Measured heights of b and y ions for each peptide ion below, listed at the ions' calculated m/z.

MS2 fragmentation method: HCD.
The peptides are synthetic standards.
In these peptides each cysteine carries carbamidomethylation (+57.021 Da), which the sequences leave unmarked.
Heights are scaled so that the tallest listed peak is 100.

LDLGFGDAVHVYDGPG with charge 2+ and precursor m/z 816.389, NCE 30
mass_to_charge 173.092 intensity 100 assignment y2
mass_to_charge 229.118 intensity 68 assignment b2
mass_to_charge 230.114 intensity 50 assignment y3
mass_to_charge 342.202 intensity 10 assignment b3
mass_to_charge 345.140 intensity 10 assignment y4
mass_to_charge 399.224 intensity 18 assignment b4
mass_to_charge 508.204 intensity 12 assignment y5
mass_to_charge 546.292 intensity 10 assignment b5
mass_to_charge 603.314 intensity 2 assignment b6
mass_to_charge 607.272 intensity 5 assignment y6
mass_to_charge 617.280 intensity 2 assignment y12(2+)
mass_to_charge 645.791 intensity 3 assignment y13(2+)
mass_to_charge 702.333 intensity 6 assignment y14(2+)
mass_to_charge 744.331 intensity 37 assignment y7
mass_to_charge 789.378 intensity 3 assignment b8
mass_to_charge 843.400 intensity 11 assignment y8
mass_to_charge 888.446 intensity 5 assignment b9
mass_to_charge 914.437 intensity 20 assignment y9
mass_to_charge 1025.505 intensity 12 assignment b10
mass_to_charge 1029.464 intensity 12 assignment y10
mass_to_charge 1086.485 intensity 60 assignment y11
mass_to_charge 1124.573 intensity 11 assignment b11
mass_to_charge 1233.553 intensity 20 assignment y12
mass_to_charge 1287.637 intensity 8 assignment b12
mass_to_charge 1290.575 intensity 46 assignment y13
mass_to_charge 1402.664 intensity 12 assignment b13
mass_to_charge 1403.659 intensity 15 assignment y14
mass_to_charge 1459.685 intensity 11 assignment b14
mass_to_charge 1518.686 intensity 3 assignment y15

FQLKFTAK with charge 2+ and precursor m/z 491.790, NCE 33
mass_to_charge 147.113 intensity 50 assignment y1
mass_to_charge 218.150 intensity 15 assignment y2
mass_to_charge 276.134 intensity 67 assignment b2
mass_to_charge 319.198 intensity 25 assignment y3
mass_to_charge 418.255 intensity 7 assignment y7(2+)
mass_to_charge 466.266 intensity 39 assignment y4
mass_to_charge 517.313 intensity 4 assignment b4
mass_to_charge 594.361 intensity 35 assignment y5
mass_to_charge 664.382 intensity 6 assignment b5
mass_to_charge 707.445 intensity 100 assignment y6
mass_to_charge 765.429 intensity 5 assignment b6
mass_to_charge 835.504 intensity 10 assignment y7

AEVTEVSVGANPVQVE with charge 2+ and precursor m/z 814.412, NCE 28
mass_to_charge 148.060 intensity 48 assignment y1
mass_to_charge 201.087 intensity 32 assignment b2
mass_to_charge 247.129 intensity 72 assignment y2
mass_to_charge 300.155 intensity 29 assignment b3
mass_to_charge 375.187 intensity 44 assignment y3
mass_to_charge 401.203 intensity 23 assignment b4
mass_to_charge 474.256 intensity 7 assignment y4
mass_to_charge 530.246 intensity 53 assignment b5
mass_to_charge 571.309 intensity 100 assignment y5
mass_to_charge 629.314 intensity 55 assignment b6
mass_to_charge 685.352 intensity 29 assignment y6
mass_to_charge 716.346 intensity 21 assignment b7
mass_to_charge 813.410 intensity 28 assignment y8
mass_to_charge 815.415 intensity 19 assignment b8
mass_to_charge 872.436 intensity 12 assignment b9
mass_to_charge 912.479 intensity 16 assignment y9
mass_to_charge 943.473 intensity 16 assignment b10
mass_to_charge 999.511 intensity 28 assignment y10
mass_to_charge 1057.516 intensity 26 assignment b11
mass_to_charge 1098.579 intensity 4 assignment y11
mass_to_charge 1253.637 intensity 10 assignment b13
mass_to_charge 1381.696 intensity 6 assignment b14

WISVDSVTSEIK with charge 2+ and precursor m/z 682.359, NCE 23
mass_to_charge 147.113 intensity 4 assignment y1
mass_to_charge 260.197 intensity 3 assignment y2
mass_to_charge 300.171 intensity 53 assignment b2
mass_to_charge 387.203 intensity 8 assignment b3
mass_to_charge 476.271 intensity 3 assignment y4
mass_to_charge 486.271 intensity 2 assignment b4
mass_to_charge 577.319 intensity 6 assignment y5
mass_to_charge 601.298 intensity 3 assignment b5
mass_to_charge 676.388 intensity 3 assignment y6
mass_to_charge 763.420 intensity 7 assignment y7
mass_to_charge 878.447 intensity 16 assignment y8
mass_to_charge 977.515 intensity 9 assignment y9
mass_to_charge 1064.547 intensity 100 assignment y10
mass_to_charge 1177.631 intensity 4 assignment y11

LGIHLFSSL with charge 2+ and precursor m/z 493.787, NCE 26
mass_to_charge 110.071 intensity 6 assignment imm. H
mass_to_charge 132.102 intensity 100 assignment y1
mass_to_charge 219.134 intensity 68 assignment y2
mass_to_charge 421.256 intensity 17 assignment b4
mass_to_charge 428.240 intensity 13 assignment b8(2+)
mass_to_charge 534.340 intensity 25 assignment b5
mass_to_charge 681.408 intensity 34 assignment b6
mass_to_charge 768.440 intensity 31 assignment b7
mass_to_charge 855.472 intensity 42 assignment b8
mass_to_charge 873.483 intensity 21 assignment y8

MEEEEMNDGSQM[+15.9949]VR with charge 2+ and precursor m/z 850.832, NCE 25
mass_to_charge 175.119 intensity 15 assignment y1
mass_to_charge 261.090 intensity 61 assignment b2
mass_to_charge 274.187 intensity 15 assignment y2
mass_to_charge 390.133 intensity 50 assignment b3
mass_to_charge 421.223 intensity 11 assignment y3
mass_to_charge 519.176 intensity 39 assignment b4
mass_to_charge 549.281 intensity 13 assignment y4
mass_to_charge 648.218 intensity 42 assignment b5
mass_to_charge 693.335 intensity 74 assignment y6
mass_to_charge 720.790 intensity 10 assignment y12(2+)
mass_to_charge 779.259 intensity 8 assignment b6
mass_to_charge 808.362 intensity 58 assignment y7
mass_to_charge 922.405 intensity 100 assignment y8
mass_to_charge 1053.445 intensity 87 assignment y9
mass_to_charge 1182.488 intensity 58 assignment y10
mass_to_charge 1311.530 intensity 39 assignment y11
mass_to_charge 1440.573 intensity 34 assignment y12

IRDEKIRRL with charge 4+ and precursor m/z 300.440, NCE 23
mass_to_charge 222.656 intensity 14 assignment y3(2+)
mass_to_charge 270.192 intensity 5 assignment b2
mass_to_charge 272.180 intensity 24 assignment y6(3+)
mass_to_charge 279.198 intensity 29 assignment y4(2+)
mass_to_charge 310.522 intensity 2 assignment y7(3+)
mass_to_charge 343.245 intensity 19 assignment y5(2+)
mass_to_charge 356.553 intensity 10 assignment b8(3+)
mass_to_charge 362.556 intensity 100 assignment y8(3+)
mass_to_charge 385.219 intensity 78 assignment b3
mass_to_charge 407.767 intensity 7 assignment y6(2+)
mass_to_charge 465.280 intensity 9 assignment y7(2+)

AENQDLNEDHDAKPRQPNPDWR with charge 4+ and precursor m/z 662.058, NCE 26
mass_to_charge 201.087 intensity 37 assignment b2
mass_to_charge 315.130 intensity 8 assignment b3
mass_to_charge 361.198 intensity 57 assignment y2
mass_to_charge 443.188 intensity 6 assignment b4
mass_to_charge 539.606 intensity 6 assignment y13(3+)
mass_to_charge 558.215 intensity 4 assignment b5
mass_to_charge 577.948 intensity 4 assignment y14(3+)
mass_to_charge 583.297 intensity 12 assignment y9(2+)
mass_to_charge 620.963 intensity 4 assignment y15(3+)
mass_to_charge 621.286 intensity 6 assignment b16(3+)
mass_to_charge 658.977 intensity 22 assignment y16(3+)
mass_to_charge 682.863 intensity 10 assignment y11(2+)
mass_to_charge 696.672 intensity 29 assignment y17(3+)
mass_to_charge 735.014 intensity 59 assignment y18(3+)
mass_to_charge 740.376 intensity 4 assignment y12(2+)
mass_to_charge 762.344 intensity 14 assignment b20(3+)
mass_to_charge 777.700 intensity 27 assignment y19(3+)
mass_to_charge 808.906 intensity 4 assignment y13(2+)
mass_to_charge 815.715 intensity 100 assignment y20(3+)
mass_to_charge 858.729 intensity 2 assignment y21(3+)
mass_to_charge 866.419 intensity 4 assignment y14(2+)
mass_to_charge 931.425 intensity 2 assignment b16(2+)
mass_to_charge 987.962 intensity 4 assignment y16(2+)
mass_to_charge 1102.017 intensity 4 assignment y18(2+)

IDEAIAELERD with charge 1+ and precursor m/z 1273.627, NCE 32
mass_to_charge 229.118 intensity 8 assignment b2
mass_to_charge 290.146 intensity 27 assignment y2
mass_to_charge 358.161 intensity 13 assignment b3
mass_to_charge 419.188 intensity 6 assignment y3
mass_to_charge 429.198 intensity 43 assignment b4
mass_to_charge 532.273 intensity 26 assignment y4
mass_to_charge 542.282 intensity 8 assignment b5
mass_to_charge 613.319 intensity 8 assignment b6
mass_to_charge 661.315 intensity 3 assignment y5
mass_to_charge 732.352 intensity 10 assignment y6
mass_to_charge 742.362 intensity 11 assignment b7
mass_to_charge 845.436 intensity 4 assignment y7
mass_to_charge 855.446 intensity 3 assignment b8
mass_to_charge 916.473 intensity 30 assignment y8
mass_to_charge 1045.516 intensity 100 assignment y9
mass_to_charge 1140.589 intensity 21 assignment b10

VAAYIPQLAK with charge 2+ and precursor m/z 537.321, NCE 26
mass_to_charge 147.113 intensity 2 assignment y1
mass_to_charge 171.113 intensity 56 assignment b2
mass_to_charge 218.150 intensity 2 assignment y2
mass_to_charge 242.150 intensity 25 assignment b3
mass_to_charge 331.234 intensity 3 assignment y3
mass_to_charge 335.218 intensity 2 assignment y6(2+)
mass_to_charge 405.213 intensity 13 assignment b4
mass_to_charge 416.750 intensity 2 assignment y7(2+)
mass_to_charge 452.269 intensity 4 assignment y8(2+)
mass_to_charge 487.787 intensity 2 assignment y9(2+)
mass_to_charge 518.297 intensity 6 assignment b5
mass_to_charge 556.345 intensity 100 assignment y5
mass_to_charge 669.429 intensity 37 assignment y6
mass_to_charge 832.493 intensity 43 assignment y7
mass_to_charge 903.530 intensity 85 assignment y8
mass_to_charge 974.567 intensity 24 assignment y9